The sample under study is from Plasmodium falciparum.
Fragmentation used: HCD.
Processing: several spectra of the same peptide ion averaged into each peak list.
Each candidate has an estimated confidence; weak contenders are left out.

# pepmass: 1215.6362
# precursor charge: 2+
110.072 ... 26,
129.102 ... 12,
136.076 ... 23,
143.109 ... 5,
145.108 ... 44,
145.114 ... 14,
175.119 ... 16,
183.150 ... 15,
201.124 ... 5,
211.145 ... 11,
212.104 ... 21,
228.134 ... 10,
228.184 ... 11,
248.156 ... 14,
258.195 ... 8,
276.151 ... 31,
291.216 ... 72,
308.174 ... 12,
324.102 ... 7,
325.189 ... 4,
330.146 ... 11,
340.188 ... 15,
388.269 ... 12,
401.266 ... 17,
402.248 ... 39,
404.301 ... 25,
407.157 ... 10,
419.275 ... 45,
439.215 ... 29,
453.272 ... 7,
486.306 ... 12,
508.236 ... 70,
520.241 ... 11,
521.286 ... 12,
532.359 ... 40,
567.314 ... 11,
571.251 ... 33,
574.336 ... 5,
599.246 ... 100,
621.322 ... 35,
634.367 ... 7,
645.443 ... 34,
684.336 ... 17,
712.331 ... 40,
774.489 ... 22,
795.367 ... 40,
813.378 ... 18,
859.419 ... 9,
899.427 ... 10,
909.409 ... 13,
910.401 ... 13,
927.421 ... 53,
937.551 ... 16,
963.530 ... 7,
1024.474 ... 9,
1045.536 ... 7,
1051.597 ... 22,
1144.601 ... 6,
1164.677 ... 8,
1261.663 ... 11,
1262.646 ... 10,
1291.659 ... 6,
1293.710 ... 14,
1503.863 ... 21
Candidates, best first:
- [iTRAQ4plex]-MYC[Carbamidomethyl]ITNPIELNYELIQK[iTRAQ4plex]	0.99
Mods: an iTRAQ 4-plex tag on the N-terminus, carbamidomethylation on C3 and an iTRAQ 4-plex tag on K17 | Formula: C104[13C]6H176N24[15N]2O31S2 | Calculated mass: 2429.2578 Da
Ions assigned:
* 291.216 = y1
* 419.275 = y2
* 532.359 = y3
* 645.443 = y4
* 774.489 = y5
* 937.551 = y6
* 1051.597 = y7
* 1164.677 = y8
* 1503.863 = y11
* 276.151 = b1
* 439.215 = b2
* 599.246 = b3
* 712.331 = b4
* 813.378 = b5
* 927.421 = b6
* 1024.474 = b7
* 401.266 = y2-H2O
* 402.248 = y2-NH3
* 574.336 = y8-NH3^2
* 795.367 = b5-H2O
* 909.409 = b6-H2O
* 910.401 = b6-NH3
* 248.156 = a1
* 571.251 = a3
* 684.336 = a4
* 899.427 = a6
* 183.150 = internal PI-CO
* 211.145 = internal PI
* 212.104 = internal NP
* 228.134 = internal LN
* 324.102 = internal YC[Carbamidomethyl]
* 325.189 = internal NPI
* 340.188 = internal PIE
* 407.157 = internal NYE
* 453.272 = internal PIEL
* 520.241 = internal ELNY
* 567.314 = internal PIELN
* 136.076 = immonium Y
* 145.108 = cleaved tag